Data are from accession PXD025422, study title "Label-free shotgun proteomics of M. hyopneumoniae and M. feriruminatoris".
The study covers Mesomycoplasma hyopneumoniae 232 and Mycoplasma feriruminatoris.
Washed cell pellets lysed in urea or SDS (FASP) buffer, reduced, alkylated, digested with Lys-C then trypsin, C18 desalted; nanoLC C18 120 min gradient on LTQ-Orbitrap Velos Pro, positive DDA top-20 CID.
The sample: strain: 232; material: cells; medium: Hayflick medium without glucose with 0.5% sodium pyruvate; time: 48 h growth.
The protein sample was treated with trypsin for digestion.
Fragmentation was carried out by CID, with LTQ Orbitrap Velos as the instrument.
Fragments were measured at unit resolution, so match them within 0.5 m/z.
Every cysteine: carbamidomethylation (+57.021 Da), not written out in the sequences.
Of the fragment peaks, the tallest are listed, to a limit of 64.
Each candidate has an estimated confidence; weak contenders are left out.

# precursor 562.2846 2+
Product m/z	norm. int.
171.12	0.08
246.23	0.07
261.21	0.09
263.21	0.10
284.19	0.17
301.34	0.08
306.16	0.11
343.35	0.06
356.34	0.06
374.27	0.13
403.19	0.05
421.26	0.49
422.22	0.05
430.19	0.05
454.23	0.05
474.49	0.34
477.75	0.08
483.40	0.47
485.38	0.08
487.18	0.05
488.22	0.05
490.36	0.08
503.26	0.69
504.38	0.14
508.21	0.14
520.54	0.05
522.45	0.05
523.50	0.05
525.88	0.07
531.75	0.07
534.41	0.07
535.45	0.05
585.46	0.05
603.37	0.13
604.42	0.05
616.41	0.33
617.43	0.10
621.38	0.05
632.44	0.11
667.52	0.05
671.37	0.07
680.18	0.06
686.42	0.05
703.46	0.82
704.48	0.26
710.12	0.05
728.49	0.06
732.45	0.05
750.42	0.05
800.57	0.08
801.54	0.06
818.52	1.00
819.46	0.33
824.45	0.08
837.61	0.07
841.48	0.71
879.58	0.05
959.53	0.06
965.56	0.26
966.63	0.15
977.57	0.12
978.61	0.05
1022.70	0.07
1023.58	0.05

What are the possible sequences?
1) TGFDSIEQVK: 99%

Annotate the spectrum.
246.23 [y2], 306.16 [b3], 356.34 [y3-H2O], 374.27 [y3], 403.19 [b4-H2O], 421.26 [b4], 422.22 [b4 M+1], 474.49 [y8-H2O^2], 483.40 [y8^2], 485.38 [y4-H2O], 490.36 [b5-H2O], 503.26 [y4], 504.38 [y4 M+1], 508.21 [b5], 603.37 [b6-H2O], 604.42 [b6-H2O M+1], 616.41 [y5], 617.43 [y5 M+1], 621.38 [b6], 686.42 [y6-NH3], 703.46 [y6], 704.48 [y6 M+1], 732.45 [b7-H2O], 750.42 [b7], 818.52 [y7], 819.46 [y7 M+1], 959.53 [b9-H2O], 965.56 [y8], 966.63 [y8 M+1], 977.57 [b9], 978.61 [b9 M+1], 1022.70 [y9], 1023.58 [y9 M+1]

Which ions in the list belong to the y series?
y2, y3, y4, y5, y6, y7, y8 and y9.

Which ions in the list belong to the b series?
b3, b4, b5, b6, b7 and b9.